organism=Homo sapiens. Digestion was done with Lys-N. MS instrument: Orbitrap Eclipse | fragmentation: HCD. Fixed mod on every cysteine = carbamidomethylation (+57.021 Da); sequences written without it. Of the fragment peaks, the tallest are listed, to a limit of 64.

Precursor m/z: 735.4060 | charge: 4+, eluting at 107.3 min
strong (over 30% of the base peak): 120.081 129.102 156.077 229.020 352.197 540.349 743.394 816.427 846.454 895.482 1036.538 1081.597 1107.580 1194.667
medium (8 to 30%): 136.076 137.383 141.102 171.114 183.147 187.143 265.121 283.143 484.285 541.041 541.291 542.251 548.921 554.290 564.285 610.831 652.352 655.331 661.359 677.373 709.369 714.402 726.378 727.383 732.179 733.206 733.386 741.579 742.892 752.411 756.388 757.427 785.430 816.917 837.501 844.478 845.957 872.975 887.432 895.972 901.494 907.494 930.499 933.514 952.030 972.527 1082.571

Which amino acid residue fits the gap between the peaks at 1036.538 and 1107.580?
Observed difference: 71.042. Matching residue: alanine (A). Residue mass: 71.037.

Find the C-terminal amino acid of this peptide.
Histidine, H.

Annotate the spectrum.
ion	m/z
b2-H2O^2	120.081
Imm-Y	136.076
y1	156.077
internal-GL	171.114
y3	352.197
b5	540.349
b10^2	541.291
y10^2	554.290
y11^2	610.831
y12-H2O^2	652.352
internal-PSLEDL	655.331
y12^2	661.359
y13^2	742.892
y13^2 iso1	743.394
y14^2	816.427
y15^2	872.975
b24^3	895.482
y8	907.494
b17^2	952.030
y9	1036.538
b10	1081.597
y10	1107.580
b11	1194.667

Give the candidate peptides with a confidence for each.
#1 KQGLLPSLEDLLFYTIAEGQEKIPVH (0.99)

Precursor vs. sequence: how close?
The computed m/z is 735.4036; the error is therefore +3.3 ppm.

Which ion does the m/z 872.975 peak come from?
The signal at m/z 872.975 is annotated y15^2: the last 15 residues (LFYTIAEGQEKIPVH), charge 2+.

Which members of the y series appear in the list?
y1, y3, y8, y9, y10, y11, y12, y13, y14 and y15.

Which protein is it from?
Glutaminase kidney isoform, mitochondrial (GLS, O94925), residues 132 to 157.